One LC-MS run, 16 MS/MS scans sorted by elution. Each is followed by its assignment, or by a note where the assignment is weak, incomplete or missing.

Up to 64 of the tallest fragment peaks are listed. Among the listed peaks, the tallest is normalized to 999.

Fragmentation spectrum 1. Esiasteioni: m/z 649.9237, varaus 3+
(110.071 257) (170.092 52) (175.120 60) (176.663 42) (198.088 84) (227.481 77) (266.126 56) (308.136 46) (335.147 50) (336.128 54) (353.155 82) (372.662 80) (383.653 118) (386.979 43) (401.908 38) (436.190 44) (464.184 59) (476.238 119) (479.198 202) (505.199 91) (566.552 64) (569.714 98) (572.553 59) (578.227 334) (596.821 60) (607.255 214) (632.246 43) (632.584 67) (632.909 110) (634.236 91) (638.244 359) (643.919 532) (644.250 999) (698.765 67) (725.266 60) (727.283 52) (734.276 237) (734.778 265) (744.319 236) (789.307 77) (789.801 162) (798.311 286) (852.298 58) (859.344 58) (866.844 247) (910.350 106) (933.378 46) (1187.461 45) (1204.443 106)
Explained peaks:
y1 +R: 175.120
y4 +SC[Carbamidomethyl]G: 479.198
y5 +Q: 607.255
y6 +H: 744.319
y6 2+: 372.662
y8 2+ +QD[Cation:Na]: 505.199
y9 2+ +E: 569.714
y10 2+ +E: 634.236
y11 2+ +E: 698.765
y12 2+ +A: 734.276
y13 2+ +Q: 798.311
y14 2+ +H: 866.844
y14 3+: 578.227
y15 2+ +S: 910.350
b3 +QSH: 353.155
b10: 1204.443
y6-NH3: 727.283
y12-H2O 2+: 725.266
y13-H2O 2+: 789.307
y13-NH3 2+: 789.801
b2-H2O: 198.088
b3-H2O: 335.147
b3-NH3: 336.128
b4-NH3: 464.184
p-H2O 3+: 643.919
p-NH3 3+: 644.250
internal-HQ: 266.126
imm. H: 110.071
y12 2+ isotope: 734.778
Call: QSHQAEEEQDHQSC[Carbamidomethyl]GR with a sodium ion in place of a proton (+21.982 Da) (unlocalised) (90%)
Protein match: Repetin (RPTN, A0A3Q1M4I0) | Observed mass: 1946.749 Da

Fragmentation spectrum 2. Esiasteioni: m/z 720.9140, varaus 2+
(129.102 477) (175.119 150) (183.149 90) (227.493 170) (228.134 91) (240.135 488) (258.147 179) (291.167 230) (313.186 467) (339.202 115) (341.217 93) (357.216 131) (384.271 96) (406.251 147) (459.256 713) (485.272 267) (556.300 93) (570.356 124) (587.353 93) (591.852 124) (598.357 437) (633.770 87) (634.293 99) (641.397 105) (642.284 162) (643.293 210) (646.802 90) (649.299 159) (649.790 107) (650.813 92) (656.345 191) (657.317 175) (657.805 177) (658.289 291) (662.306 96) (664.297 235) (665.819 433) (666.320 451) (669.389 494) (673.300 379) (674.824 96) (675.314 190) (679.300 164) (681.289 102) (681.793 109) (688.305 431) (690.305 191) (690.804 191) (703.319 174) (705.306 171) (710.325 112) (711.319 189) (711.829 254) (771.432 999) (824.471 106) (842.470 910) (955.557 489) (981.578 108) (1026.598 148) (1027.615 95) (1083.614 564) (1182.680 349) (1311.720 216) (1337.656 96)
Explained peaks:
y3 +SGK: 291.167
y5 +PA: 459.256
y6 +K: 587.353
y8 +PS: 771.432
y9 +A: 842.470
y10 +I: 955.557
y11 +A: 1026.598
y12 +G: 1083.614
y13 +V: 1182.680
y13 2+: 591.852
y14 +E: 1311.720
b2 +KE: 258.147
b3 +V: 357.216
b5 +GA: 485.272
b6 +I: 598.357
b7 +A: 669.389
b10 +PSK: 981.578
y1-H2O: 129.102
y9-H2O: 824.471
b2-H2O: 240.135
b3-H2O: 339.202
a7: 641.397
internal-VGA: 228.134
internal-PSK: 313.186
internal-VGAI: 341.217
Call: KEVGAIAPSKPASGK selected as M+1 (99%)
Calculated mass: 1438.8144 Da | Protein match: Nucleolar and coiled-body phosphoprotein 1 (NOLC1, A0A3Q1MIW9) | Observed mass: 1439.813 Da (M+1 peak)

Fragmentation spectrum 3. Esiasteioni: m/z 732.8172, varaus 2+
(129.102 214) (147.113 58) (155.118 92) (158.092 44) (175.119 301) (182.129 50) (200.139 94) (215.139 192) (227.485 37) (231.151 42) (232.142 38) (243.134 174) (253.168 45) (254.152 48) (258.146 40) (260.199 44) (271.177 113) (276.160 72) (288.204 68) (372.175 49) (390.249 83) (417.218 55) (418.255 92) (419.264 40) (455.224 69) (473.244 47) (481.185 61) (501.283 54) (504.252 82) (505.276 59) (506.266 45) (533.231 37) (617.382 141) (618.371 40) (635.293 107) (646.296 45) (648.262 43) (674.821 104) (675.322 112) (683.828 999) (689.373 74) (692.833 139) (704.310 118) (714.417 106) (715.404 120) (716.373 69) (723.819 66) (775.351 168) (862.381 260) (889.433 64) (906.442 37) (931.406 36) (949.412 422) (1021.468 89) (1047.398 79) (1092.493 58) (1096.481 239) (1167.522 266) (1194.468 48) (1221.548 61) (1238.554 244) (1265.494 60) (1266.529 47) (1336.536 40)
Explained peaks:
y1 +R: 175.119
y2 +G: 232.142
y5 +GGA: 417.218
y6 +S: 504.252
y7 +M: 635.293
y11: 1047.398
y12 +F: 1194.468
y13 +A: 1265.494
y14 +A: 1336.536
b2 +KA: 200.139
b3 +A: 271.177
b5 +FS: 505.276
y1-NH3: 158.092
y8-H3PO4: 704.310
y9-H3PO4: 775.351
y10-H3PO4: 862.381
y11-H3PO4: 949.412
y12-H3PO4: 1096.481
y13-H3PO4: 1167.522
y14-H3PO4: 1238.554
b2-H2O: 182.129
b3-H2O: 253.168
b3-NH3: 254.152
p-H3PO4 2+: 683.828
p-H2O 2+: 723.819
Call: KAAFSSAS[Phospho]MSGGAGR (98%)
Calculated mass: 1463.6228 Da | Protein match: KRT4 protein (KRT4, A4IFP2) | Observed mass: 1463.620 Da

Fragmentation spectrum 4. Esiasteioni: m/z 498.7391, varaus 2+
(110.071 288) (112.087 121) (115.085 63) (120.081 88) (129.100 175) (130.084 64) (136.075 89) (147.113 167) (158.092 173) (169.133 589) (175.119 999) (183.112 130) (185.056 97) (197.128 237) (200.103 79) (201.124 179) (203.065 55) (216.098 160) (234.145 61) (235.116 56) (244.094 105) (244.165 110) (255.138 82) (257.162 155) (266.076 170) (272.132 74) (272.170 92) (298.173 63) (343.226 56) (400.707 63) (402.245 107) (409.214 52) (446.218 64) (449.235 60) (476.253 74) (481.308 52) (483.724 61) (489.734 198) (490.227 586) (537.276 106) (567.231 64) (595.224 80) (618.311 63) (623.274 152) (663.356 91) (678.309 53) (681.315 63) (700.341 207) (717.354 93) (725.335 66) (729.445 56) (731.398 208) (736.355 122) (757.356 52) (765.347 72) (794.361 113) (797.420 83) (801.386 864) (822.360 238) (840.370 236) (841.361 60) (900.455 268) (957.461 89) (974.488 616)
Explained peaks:
y1 +R: 175.119
y3 +LN: 402.245
y5 +SE: 618.311
y6 +I: 731.398
b2 +NE[Cation:Na]: 266.076
b5 +ISE: 595.224
b7 +LN: 822.360
y1-NH3: 158.092
y2-NH3: 272.132
a7: 794.361
p-H2O 2+: 489.734
p-NH3 2+: 490.227
imm. R-NH3: 112.087
Call: NEISELNR with a sodium ion in place of a proton (+21.982 Da); the site is not settled (90%)
Protein match: KRT4 protein (KRT4, A4IFP2) | Observed mass: 995.464 Da

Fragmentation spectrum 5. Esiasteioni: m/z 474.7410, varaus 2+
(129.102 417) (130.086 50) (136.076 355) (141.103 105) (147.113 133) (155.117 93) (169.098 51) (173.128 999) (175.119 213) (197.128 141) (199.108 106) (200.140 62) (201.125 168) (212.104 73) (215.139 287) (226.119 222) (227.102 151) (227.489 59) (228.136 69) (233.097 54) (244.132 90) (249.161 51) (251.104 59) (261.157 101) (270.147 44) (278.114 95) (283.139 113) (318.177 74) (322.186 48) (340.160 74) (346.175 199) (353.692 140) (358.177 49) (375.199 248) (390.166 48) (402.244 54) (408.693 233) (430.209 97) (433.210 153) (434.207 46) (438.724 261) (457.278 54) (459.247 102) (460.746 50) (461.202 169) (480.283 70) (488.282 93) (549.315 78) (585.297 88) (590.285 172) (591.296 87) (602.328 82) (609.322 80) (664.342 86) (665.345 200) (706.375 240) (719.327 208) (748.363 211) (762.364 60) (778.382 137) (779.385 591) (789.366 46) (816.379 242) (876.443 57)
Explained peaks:
y1 +K: 147.113
y2 +N: 261.157
y3 +G: 318.177
y4 +G: 375.199
y5 +L: 488.282
y6 +N[Ammonia-loss]: 585.297
y7 +Y: 748.363
b2 +SL: 201.125
b4 +YN[Ammonia-loss]: 461.202
y1-H2O: 129.102
y1-NH3: 130.086
y2-NH3: 244.132
y4-NH3: 358.177
b3-H2O: 346.175
a2: 173.128
a4: 433.210
internal-LGG: 228.136
imm. Y: 136.076
Call: SLYN[Ammonia-loss]LGGNK (70%)
Observed mass: 947.467 Da

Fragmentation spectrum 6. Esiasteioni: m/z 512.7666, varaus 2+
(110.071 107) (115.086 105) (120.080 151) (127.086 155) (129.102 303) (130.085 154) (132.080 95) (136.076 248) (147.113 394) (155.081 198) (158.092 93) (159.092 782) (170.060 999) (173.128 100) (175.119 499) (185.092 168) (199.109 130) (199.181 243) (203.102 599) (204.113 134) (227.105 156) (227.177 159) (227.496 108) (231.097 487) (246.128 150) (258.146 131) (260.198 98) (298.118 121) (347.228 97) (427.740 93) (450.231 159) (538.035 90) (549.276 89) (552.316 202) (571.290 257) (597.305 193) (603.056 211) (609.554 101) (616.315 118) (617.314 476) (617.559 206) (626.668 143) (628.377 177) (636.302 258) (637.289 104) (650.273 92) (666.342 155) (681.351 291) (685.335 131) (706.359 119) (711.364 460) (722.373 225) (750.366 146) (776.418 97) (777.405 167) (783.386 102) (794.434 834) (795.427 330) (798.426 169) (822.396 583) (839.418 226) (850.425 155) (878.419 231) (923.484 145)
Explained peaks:
y1 +K: 147.113
y6: 681.351
y7 +L: 794.434
y8 +E: 923.484
b2 +TE: 231.097
b6: 637.289
b7 +L: 750.366
b8 +Q: 878.419
y1-H2O: 129.102
y1-NH3: 130.085
y2-NH3: 258.146
y7-H2O: 776.418
y7-NH3: 777.405
a2: 203.102
a7: 722.373
a8: 850.425
Call: TELEAALQK, carrying a sodium ion in place of a proton (+21.982 Da) at an undetermined site (90%)
Protein match: KRT4 protein (KRT4, A4IFP2) | Observed mass: 1023.519 Da

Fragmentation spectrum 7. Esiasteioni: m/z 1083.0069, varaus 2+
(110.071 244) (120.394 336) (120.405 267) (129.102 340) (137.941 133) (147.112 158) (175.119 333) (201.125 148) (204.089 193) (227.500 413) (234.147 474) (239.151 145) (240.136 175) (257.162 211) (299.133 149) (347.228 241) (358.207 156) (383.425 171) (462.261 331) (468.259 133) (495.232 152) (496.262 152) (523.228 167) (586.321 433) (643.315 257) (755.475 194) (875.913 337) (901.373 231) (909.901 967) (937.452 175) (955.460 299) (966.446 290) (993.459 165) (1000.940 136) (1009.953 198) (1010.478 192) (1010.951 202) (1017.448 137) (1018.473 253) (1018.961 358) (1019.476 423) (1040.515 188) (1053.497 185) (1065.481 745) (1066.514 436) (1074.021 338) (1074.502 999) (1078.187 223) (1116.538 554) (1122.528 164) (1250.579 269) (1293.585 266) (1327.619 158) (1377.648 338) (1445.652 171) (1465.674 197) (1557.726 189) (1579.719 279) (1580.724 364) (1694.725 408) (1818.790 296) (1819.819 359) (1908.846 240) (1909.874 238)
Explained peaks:
y1 +K: 147.112
y2 +S: 234.147
y3 +I: 347.228
y4 +D: 462.261
y9: 1122.528
y11 +GA: 1250.579
y13 +SQ: 1465.674
y14 +N: 1579.719
y15 +D: 1694.725
y17 +TI: 1908.846
y18 2+ +Q: 1018.961
b2 +KQ: 257.162
b3 +T: 358.207
b5 +ID: 586.321
b16: 1818.790
b16 2+: 909.901
b17 2+ +I: 966.446
b18 2+ +S: 1009.953
y1-H2O: 129.102
b2-H2O: 239.151
b2-NH3: 240.136
b9-NH3: 955.460
b16-NH3 2+: 901.373
b18-H2O 2+: 1000.940
p-H2O 2+: 1074.021
p-NH3 2+: 1074.502
internal-IS: 201.125
y14 isotope: 1580.724
Call: KQTIDNSQGAYQEAFDISK + a sodium ion in place of a proton (+21.982 Da) (site open) (90%)
Observed mass: 2163.999 Da

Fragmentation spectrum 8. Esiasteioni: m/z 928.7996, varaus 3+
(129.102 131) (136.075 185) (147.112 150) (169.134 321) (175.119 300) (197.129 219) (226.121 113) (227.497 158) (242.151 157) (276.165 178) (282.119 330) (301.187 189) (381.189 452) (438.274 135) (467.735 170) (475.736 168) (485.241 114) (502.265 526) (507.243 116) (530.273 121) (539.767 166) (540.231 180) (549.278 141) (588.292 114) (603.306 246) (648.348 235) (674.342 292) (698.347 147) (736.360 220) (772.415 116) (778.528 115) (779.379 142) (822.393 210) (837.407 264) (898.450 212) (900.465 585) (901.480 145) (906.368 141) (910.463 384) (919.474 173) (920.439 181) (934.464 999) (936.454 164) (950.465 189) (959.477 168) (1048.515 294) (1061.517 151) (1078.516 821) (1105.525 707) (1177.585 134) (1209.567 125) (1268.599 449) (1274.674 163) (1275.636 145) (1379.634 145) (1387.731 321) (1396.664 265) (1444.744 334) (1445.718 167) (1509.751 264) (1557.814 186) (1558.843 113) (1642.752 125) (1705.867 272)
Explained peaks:
y1 +R: 175.119
y2 +T: 276.165
y4 +PE: 502.265
y5 +T: 603.306
y6 +A: 674.342
y7 +Y: 837.407
y8 +P: 934.464
y8 2+: 467.735
y9 +N: 1048.515
y10 +G: 1105.525
y11 +Y: 1268.599
y12 +Q: 1396.664
y13 +L: 1509.751
y15 +PV: 1705.867
b3 +SGH: 282.119
b4 +V: 381.189
b6 +PA: 549.278
b7 +V: 648.348
b10 +SNT: 950.465
b10 2+: 475.736
b11 +Q: 1078.516
b11 2+: 539.767
b12 2+ +P: 588.292
b14 +VL: 1387.731
y4-NH3: 485.241
y12-NH3: 1379.634
y17-NH3 2+: 959.477
b11-NH3: 1061.517
internal-VP-CO: 169.134
internal-VP: 197.129
internal-QP: 226.121
internal-LQ: 242.151
internal-QPVL: 438.274
imm. Y: 136.075
Call: SGHVPAVSNTQPVLQYGNPYATPETR selected as M+1 (99%)
Calculated mass: 2782.3675 Da | Protein match: Tax1-binding protein 1 homolog (TAX1BP1, Q2KJE0) | Observed mass: 2783.377 Da (M+1 peak)

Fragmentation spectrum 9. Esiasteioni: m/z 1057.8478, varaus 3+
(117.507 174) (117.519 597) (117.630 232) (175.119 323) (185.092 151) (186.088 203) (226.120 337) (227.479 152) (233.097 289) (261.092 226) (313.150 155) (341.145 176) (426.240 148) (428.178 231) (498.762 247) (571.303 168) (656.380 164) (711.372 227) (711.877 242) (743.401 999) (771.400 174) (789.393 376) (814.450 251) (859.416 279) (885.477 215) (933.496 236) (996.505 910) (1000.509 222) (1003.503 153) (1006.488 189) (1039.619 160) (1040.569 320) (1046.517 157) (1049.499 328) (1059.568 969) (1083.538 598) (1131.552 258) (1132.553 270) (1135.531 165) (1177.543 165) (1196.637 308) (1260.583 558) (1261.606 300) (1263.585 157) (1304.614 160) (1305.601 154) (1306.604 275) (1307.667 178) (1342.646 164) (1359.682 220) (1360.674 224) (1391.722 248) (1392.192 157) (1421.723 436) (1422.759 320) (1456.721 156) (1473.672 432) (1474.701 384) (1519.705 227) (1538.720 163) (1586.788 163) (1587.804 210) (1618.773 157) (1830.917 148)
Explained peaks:
y6: 656.380
y7 +D: 771.400
y9 +PQ: 996.505
y9 2+: 498.762
y10 +S: 1083.538
y11 +L: 1196.637
y13 +PQ: 1421.723
y13 2+: 711.372
b2 +EM: 261.092
y12-NH3: 1307.667
y17-H2O: 1830.917
b11-H2O: 1304.614
b11-NH3: 1305.601
a2: 233.097
internal-SPQ: 313.150
internal-PNE: 341.145
internal-PNES: 428.178
y13 2+ isotope: 711.877
b11-NH3 isotope: 1306.604
Call: EMEPLGWIHTQPNESPQLSPQDVTTHAK selected as M+1 (85%)
Calculated mass: 3169.5139 Da | Protein match: Pre-mRNA-processing-splicing factor 8 (PRPF8, A7Z025) | Observed mass: 3170.522 Da (M+1 peak)

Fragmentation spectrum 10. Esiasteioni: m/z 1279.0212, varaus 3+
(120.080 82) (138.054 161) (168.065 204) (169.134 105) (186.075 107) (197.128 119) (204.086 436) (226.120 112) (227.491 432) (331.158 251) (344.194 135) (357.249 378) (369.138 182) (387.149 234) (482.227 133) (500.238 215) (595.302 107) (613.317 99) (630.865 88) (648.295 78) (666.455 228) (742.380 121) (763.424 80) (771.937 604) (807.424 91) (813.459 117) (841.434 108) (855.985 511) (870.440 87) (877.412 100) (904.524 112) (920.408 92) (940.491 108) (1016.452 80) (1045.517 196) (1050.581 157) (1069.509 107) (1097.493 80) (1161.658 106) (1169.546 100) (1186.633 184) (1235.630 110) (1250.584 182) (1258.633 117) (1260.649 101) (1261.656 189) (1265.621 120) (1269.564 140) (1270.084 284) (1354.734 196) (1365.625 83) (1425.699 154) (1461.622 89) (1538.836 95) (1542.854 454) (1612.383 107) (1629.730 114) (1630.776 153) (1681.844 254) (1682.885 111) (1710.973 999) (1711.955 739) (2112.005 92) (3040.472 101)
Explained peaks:
y3 +PLK: 357.249
y6 +PVL: 666.455
y10: 1161.658
y11 2+ +V: 630.865
y14 +PGQ: 1542.854
y14 2+: 771.937
y16 +PA: 1710.973
y16 2+: 855.985
b3 +EEQ: 387.149
b4 +L: 500.238
b5 +L: 613.317
b12: 1425.699
b14 +KQ: 1681.844
b14 2+: 841.434
b30 2+: 1682.885
y14-NH3 2+: 763.424
b3-H2O: 369.138
b4-H2O: 482.227
b5-H2O: 595.302
b21-NH3 2+: 1186.633
internal-PV-CO: 169.134
internal-PV: 197.128
internal-QP: 226.120
imm. F: 120.080
Call: EEQLLEQQEGQLKQPVFVPAPGQVQETHPVLPLK selected as M+1 (90%)
Calculated mass: 3833.0363 Da | Protein match: Involucrin (IVL, A0ABI0P6Q9) | Observed mass: 3834.042 Da (M+1 peak)

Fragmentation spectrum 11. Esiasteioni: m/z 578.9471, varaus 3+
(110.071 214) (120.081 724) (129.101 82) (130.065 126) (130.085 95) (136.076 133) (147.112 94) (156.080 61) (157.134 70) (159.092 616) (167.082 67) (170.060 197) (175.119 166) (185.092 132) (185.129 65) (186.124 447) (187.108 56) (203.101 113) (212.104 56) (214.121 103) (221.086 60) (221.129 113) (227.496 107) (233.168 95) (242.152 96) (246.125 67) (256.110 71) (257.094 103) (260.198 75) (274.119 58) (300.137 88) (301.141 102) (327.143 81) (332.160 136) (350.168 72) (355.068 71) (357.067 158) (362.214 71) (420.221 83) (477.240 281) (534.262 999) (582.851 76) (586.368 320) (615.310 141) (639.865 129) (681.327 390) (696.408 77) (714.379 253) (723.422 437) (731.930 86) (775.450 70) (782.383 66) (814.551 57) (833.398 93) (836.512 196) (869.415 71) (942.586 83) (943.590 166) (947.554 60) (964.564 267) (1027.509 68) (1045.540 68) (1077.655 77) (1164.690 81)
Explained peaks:
y1 +R: 175.119
y4 +GST: 420.221
y5 +G: 477.240
y6 +G: 534.262
y7 +F: 681.327
y8 +T: 782.383
y9 +S: 869.415
b2 +TT: 203.101
b3 +F: 350.168
b2-H2O: 185.092
b3-H2O: 332.160
imm. F: 120.081
Call: TTFLQTSSSTFGGGSTR (99%)
Calculated mass: 1733.8220 Da | Protein match: KRT15 protein (KRT15, Q17QL7) | Observed mass: 1733.819 Da

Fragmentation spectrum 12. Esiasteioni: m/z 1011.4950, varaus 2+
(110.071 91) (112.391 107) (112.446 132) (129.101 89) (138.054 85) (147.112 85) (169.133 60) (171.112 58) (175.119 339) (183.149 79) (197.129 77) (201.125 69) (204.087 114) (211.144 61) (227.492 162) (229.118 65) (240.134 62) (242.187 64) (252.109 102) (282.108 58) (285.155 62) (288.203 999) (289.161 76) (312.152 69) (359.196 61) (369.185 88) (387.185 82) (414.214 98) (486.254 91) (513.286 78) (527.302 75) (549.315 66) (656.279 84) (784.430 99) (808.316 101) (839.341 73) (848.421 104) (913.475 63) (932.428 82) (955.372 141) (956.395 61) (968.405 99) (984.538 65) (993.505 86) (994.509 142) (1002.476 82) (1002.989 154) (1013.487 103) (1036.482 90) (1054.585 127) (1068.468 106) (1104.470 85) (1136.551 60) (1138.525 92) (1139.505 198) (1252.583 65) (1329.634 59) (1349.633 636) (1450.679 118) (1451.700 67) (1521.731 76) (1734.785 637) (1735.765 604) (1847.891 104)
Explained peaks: nothing assigned
Call: unassigned
Observed mass: 2020.975 Da

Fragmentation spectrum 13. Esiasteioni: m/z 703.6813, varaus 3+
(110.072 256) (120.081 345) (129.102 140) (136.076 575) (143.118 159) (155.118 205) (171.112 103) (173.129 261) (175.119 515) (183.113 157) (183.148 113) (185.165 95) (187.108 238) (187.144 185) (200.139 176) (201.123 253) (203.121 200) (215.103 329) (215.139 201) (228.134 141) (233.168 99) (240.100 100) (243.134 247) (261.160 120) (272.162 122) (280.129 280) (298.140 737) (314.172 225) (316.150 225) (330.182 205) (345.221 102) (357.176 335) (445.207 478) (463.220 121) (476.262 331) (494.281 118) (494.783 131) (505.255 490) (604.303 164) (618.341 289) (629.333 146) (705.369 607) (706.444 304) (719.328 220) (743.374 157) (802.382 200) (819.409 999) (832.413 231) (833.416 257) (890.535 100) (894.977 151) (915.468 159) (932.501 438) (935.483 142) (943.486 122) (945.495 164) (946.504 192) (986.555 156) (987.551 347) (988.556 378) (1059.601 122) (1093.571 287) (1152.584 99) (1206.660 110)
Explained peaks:
y1 +R: 175.119
y3 +AV: 345.221
y4 +C[Carbamidomethyl]: 505.255
y5 +L: 618.341
y6 +S: 705.369
y7 +N: 819.409
y8 +L: 932.501
y10 +GY: 1152.584
b2 +LE: 243.134
b3 +N: 357.176
y7-NH3: 802.382
y8-NH3: 915.468
a2: 215.139
internal-VTD-H2O: 298.140
internal-VTD: 316.150
imm. Y: 136.076
Call: LENIN[Deamidated]GVTDGYLNSLC[Carbamidomethyl]AVR (90%)
Calculated mass: 2108.0208 Da | Protein match: Desmoplakin (DSP, E1BKT9) | Observed mass: 2108.022 Da

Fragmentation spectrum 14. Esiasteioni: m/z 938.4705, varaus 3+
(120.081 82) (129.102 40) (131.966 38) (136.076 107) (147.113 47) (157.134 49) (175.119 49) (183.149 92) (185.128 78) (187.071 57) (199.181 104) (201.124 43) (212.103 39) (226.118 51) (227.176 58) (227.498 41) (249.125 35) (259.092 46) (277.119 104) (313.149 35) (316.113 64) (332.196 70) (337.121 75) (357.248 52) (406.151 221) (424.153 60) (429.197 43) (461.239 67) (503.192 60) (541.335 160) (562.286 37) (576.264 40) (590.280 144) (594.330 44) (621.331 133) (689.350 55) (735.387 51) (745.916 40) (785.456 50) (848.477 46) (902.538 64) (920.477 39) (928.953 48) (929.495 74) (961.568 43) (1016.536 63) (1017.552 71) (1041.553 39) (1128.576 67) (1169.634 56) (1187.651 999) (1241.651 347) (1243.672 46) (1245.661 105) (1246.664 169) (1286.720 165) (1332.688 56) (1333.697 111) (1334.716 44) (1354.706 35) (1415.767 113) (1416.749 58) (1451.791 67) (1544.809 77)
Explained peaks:
y1 +K: 147.113
y3 +PL: 357.248
y8: 902.538
y9 +D: 1017.552
y11 +EV: 1245.661
b2 +II: 227.176
b6: 689.350
y1-H2O: 129.102
a2: 199.181
imm. F: 120.081
imm. Y: 136.076
Call: IIYNNADGTEINEVEVDPVTTFPLK, carrying a sodium ion in place of a proton (+21.982 Da) at an undetermined site (40%)
Observed mass: 2812.390 Da

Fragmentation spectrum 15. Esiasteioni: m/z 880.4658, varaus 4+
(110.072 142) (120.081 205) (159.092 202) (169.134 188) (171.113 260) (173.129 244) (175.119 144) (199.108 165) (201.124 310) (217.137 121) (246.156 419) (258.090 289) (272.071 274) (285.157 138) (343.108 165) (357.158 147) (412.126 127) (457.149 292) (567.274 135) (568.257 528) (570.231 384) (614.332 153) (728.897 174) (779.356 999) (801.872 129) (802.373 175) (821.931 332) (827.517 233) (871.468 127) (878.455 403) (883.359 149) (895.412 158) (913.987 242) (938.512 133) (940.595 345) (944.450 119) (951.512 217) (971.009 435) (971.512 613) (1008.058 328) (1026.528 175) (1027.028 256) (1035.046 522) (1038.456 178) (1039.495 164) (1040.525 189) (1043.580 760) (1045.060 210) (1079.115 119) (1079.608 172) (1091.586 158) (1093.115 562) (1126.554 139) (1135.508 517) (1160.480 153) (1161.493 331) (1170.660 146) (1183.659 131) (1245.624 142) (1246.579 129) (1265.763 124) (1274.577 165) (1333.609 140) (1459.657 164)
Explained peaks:
y5: 567.274
y7 +PD: 779.356
y9 +C[Carbamidomethyl]V: 1038.456
y10 +P: 1135.508
y10 2+: 568.257
y12 +PT: 1333.609
b7: 827.517
b8 +L: 940.595
b11 +PLD: 1265.763
b17 2+: 951.512
b18 2+ +L: 1008.058
b19 2+ +A: 1043.580
b20 2+ +V: 1093.115
b2-NH3 2+: 120.081
b16-H2O 2+: 913.987
b22-NH3 2+: 1183.659
internal-PC[Carbamidomethyl]V: 357.158
imm. H: 110.072
Call: VRPLLTFLPLDAQENHGLAVPTPC[Carbamidomethyl]VPDSFADK selected as M+1 (90%)
Calculated mass: 3516.8075 Da | Protein match: Chromosome 23 C6orf132 homolog (C23H6orf132, A0A3Q1LLX1) | Observed mass: 3517.834 Da (M+1 peak)

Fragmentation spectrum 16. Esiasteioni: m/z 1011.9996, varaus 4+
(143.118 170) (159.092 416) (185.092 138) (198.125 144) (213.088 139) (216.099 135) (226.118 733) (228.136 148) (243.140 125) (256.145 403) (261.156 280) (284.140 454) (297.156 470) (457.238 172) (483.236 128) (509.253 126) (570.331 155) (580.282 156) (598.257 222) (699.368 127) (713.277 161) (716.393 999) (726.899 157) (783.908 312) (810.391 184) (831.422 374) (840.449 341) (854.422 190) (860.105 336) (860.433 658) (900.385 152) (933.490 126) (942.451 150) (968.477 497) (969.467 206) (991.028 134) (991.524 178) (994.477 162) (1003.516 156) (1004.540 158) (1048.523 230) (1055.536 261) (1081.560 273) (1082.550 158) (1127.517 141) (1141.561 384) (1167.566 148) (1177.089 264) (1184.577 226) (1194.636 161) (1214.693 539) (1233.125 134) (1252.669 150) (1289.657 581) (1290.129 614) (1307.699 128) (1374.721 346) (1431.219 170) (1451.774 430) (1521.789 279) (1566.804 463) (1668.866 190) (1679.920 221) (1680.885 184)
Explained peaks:
y2 +NK: 261.156
y7: 716.393
y8 +D: 831.422
y9 +H: 968.477
y10 +L: 1081.560
y11 +L: 1194.636
y14 +GSL: 1451.774
y15 +N[Deamidated]: 1566.804
y15 2+: 783.908
y16 +L: 1679.920
y16 2+: 840.449
y18 2+ +SV: 933.490
y19 2+ +D: 991.028
y20 2+ +D: 1048.523
y21 2+ +W: 1141.561
y22 2+ +A: 1177.089
y24 2+ +PQ: 1289.657
y24 3+: 860.105
y26 2+ +PW: 1431.219
y35 4+: 969.467
b5: 457.238
b6 +I: 570.331
b7 +E: 699.368
b9 +EN: 942.451
b10 +L: 1055.536
b11 +E: 1184.577
b8-H2O: 810.391
b11-NH3: 1167.566
a2: 143.118
internal-PS: 185.092
internal-PQ-CO: 198.125
internal-DP: 213.088
internal-SQ: 216.099
internal-PQ: 226.118
internal-PW-CO: 256.145
internal-PW: 284.140
internal-PQA: 297.156
internal-WPQA: 483.236
internal-PWPQ: 509.253
internal-PQAWD: 598.257
imm. W: 159.092
y24 3+ isotope: 860.433
y19 2+ isotope: 991.524
Call: GISQAIEENLEPWPQAWDDSVLN[Deamidated]GSLLLHDPSASINK (98%)
Calculated mass: 4043.9753 Da | Protein match: PGM2 protein (PGM2, A6QQ11) | Observed mass: 4043.969 Da

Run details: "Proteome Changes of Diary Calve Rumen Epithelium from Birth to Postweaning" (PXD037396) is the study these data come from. The origin of the sample is Bos taurus. Conditions of this sample: strain: Holstein; material: rumen epithelium. Digestion was done with trypsin. Instrument: Q Exactive HF; fragmentation: HCD.